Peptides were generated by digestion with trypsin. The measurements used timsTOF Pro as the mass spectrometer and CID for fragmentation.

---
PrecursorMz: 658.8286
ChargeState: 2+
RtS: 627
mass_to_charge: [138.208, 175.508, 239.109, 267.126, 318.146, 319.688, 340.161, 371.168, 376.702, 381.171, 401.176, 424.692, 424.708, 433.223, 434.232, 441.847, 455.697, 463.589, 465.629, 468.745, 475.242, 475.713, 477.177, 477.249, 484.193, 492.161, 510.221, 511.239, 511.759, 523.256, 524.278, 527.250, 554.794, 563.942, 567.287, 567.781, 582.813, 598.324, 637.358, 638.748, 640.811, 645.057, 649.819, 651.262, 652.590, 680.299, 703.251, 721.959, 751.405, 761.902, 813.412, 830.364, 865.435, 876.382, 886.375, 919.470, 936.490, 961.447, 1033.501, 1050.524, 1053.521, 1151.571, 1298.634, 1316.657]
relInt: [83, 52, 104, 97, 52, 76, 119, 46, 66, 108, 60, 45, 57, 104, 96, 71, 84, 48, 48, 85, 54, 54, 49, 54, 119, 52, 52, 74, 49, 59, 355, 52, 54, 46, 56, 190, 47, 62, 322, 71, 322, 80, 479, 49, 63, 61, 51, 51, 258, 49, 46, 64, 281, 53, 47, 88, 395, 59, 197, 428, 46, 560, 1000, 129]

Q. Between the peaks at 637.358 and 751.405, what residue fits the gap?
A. Spacing 114.047 -> asparagine (N), residue mass 114.043.

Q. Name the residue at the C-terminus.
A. F, phenylalanine.

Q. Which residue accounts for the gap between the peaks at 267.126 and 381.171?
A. Here the gap is 114.045, a match for asparagine (N) with its residue mass of 114.043.

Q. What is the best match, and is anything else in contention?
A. THTIAINNANTF
Estimated probability: 0.99
Could also be: none found

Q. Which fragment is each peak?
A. b11+ at 1151.571, precursor-H2O++ at 649.819, b10+ at 1050.524, b9+ at 936.490, b5+ at 524.278, b6+ at 637.358, b8+ at 865.435, b7+ at 751.405, b10-NH3+ at 1033.501, b11-NH3++ at 567.781, precursor+ at 1316.657, b3+ at 340.161, y3+ at 381.171, b2+ at 239.109, b8++ at 433.223, y2+ at 267.126, b9-NH3+ at 919.470, b9++ at 468.745, y6+ at 680.299, internal-NANT at 401.176, b8-NH3++ at 424.708, b11-H2O++ at 567.287

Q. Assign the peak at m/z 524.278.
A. The ion b5+ gives the peak at m/z 524.278; it corresponds to the first 5 residues (THTIA), charge 1+.

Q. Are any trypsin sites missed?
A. No, none.

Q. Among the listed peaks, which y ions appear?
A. y2, y3 and y6.

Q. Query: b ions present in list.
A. b2, b3, b5, b6, b7, b8, b9, b10 and b11.